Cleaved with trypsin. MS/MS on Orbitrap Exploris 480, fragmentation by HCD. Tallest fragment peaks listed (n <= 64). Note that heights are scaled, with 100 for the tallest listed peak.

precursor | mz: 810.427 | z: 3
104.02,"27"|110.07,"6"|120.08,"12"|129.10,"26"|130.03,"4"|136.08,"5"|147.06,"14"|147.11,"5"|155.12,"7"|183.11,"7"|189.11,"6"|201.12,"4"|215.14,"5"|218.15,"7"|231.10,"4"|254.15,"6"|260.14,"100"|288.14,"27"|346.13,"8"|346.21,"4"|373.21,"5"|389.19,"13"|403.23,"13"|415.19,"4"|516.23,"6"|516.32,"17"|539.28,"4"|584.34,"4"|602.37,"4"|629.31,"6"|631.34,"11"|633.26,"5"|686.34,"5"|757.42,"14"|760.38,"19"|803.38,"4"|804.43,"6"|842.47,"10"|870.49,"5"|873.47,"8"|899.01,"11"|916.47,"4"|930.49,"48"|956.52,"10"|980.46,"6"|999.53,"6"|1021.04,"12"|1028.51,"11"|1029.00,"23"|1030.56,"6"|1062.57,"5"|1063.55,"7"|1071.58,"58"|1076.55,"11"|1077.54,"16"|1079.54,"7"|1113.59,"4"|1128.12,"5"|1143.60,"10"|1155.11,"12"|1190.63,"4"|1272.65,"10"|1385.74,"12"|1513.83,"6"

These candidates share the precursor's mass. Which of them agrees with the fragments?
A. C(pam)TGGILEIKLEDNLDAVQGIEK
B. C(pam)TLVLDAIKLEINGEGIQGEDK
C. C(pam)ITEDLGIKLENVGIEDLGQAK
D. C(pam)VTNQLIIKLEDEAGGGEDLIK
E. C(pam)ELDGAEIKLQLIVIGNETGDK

C(pam)ITEDLGIKLENVGIEDLGQAK, labeled C. Counting the matched b and y ions gives 4 for A, 5 for B, 23 for C, 4 for D and 2 for E.

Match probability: 90%
Assigned peaks:
260.14: a2
1071.58: y20^2
930.49: y9
288.14: b2
129.10: y1-18
760.38: y7
516.32: y5
147.06: a1
757.42: y14^2
389.19: b3
403.23: y4
1385.74: y13
1021.04: y19^2
631.34: y6
899.01: y17^2
1143.60: y11
1272.65: y12
842.47: y16^2
956.52: y18^2
346.13: internal-TED
873.47: y8
218.15: y2
1513.83: y14
804.43: prec-18^3
215.14: internal-IT
633.26: b5
1062.57: y20-18^2
147.11: y1
1128.12: y21^2
201.12: y2-17
231.10: internal-TE
346.21: y3
415.19: internal-EDLG